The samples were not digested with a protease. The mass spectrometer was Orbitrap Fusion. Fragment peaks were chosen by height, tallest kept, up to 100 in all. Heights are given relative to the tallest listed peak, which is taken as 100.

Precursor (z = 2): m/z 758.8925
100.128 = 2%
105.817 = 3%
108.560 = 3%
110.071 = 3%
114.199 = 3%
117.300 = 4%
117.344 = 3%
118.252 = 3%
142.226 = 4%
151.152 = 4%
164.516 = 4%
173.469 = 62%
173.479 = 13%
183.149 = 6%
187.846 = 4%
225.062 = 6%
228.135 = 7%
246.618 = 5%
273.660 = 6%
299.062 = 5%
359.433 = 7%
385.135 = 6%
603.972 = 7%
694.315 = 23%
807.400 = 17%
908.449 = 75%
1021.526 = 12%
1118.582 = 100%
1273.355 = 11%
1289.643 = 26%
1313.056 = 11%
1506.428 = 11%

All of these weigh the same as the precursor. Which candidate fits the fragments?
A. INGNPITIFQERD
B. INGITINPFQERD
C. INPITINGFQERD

Select A (INGNPITIFQERD).

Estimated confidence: firm, 99%
Fragment ions: 694.315 (y5), 807.400 (y6), 908.449 (y7), 1021.526 (y8), 1118.582 (y9), 1289.643 (y11), 228.135 (b2)